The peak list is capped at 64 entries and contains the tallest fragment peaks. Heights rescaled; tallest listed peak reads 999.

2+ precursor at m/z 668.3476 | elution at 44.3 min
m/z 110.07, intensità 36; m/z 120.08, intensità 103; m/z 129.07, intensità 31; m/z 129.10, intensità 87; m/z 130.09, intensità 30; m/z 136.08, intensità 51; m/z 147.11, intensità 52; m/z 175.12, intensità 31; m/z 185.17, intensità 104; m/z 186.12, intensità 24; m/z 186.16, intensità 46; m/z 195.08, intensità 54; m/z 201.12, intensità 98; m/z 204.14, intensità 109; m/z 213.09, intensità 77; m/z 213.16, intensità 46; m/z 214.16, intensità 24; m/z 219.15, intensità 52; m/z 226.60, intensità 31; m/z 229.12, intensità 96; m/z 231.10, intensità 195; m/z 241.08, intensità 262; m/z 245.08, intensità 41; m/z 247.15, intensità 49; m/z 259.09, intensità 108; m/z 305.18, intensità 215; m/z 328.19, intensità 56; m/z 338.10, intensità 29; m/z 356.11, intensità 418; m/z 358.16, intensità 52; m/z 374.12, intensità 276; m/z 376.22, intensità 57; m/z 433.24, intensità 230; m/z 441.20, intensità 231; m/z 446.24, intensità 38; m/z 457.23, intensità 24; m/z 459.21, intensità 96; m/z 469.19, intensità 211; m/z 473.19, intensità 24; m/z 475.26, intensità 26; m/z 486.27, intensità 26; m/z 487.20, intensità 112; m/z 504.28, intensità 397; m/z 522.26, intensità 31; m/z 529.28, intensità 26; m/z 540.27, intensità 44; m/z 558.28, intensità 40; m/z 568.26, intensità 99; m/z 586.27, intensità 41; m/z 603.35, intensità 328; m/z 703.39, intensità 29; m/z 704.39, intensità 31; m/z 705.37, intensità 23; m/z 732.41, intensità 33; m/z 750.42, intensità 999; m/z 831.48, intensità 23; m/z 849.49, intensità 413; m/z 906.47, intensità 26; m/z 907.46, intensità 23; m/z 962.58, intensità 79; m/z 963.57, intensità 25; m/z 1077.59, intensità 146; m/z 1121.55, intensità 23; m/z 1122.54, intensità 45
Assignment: EEDLVFVAGATGK
P(correct): 0.99
Mods: none; Calculated mass: 1334.6718 Da; Mass error: +6.6 ppm; Share of listed intensity explained: 83%; Backbone bonds with an ion: 11 of 12; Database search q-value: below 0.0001; Observed mass: 1334.681 Da
Identified fragments: 120.08 = Imm-F, 129.07 = int. AG, 129.10 = y1-18, 130.09 = y1-17, 147.11 = y1, 185.17 = int. LV-28, 186.12 = y2-18, 201.12 = int. DL-28, 204.14 = y2, 213.16 = int. LV, 229.12 = int. DL, 231.10 = a2, 241.08 = b2-18, 245.08 = int. ED, 259.09 = b2, 305.18 = y3, 328.19 = int. DLV, 356.11 = b3-18, 358.16 = int. EDL, 374.12 = b3, 376.22 = y4, 433.24 = y5, 457.23 = int. EDLV, 459.21 = a4, 469.19 = b4-18, 475.26 = int. DLVF, 486.27 = y6-18, 487.20 = b4, 504.28 = y6, 558.28 = a5, 568.26 = b5-18, 586.27 = b5, 603.35 = y7, 732.41 = y8-18, 750.42 = y8, 831.48 = y9-18, 849.49 = y9, 1077.59 = y11

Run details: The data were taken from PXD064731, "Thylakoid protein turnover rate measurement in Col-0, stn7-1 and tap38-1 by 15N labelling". Species of origin: Arabidopsis thaliana. The sample: strain: Col-0; genotype: wild type; treatment: 15N metabolic labelling. The enzyme used for digestion was trypsin. The spectra come from Orbitrap Exploris 240, and fragmentation was by HCD.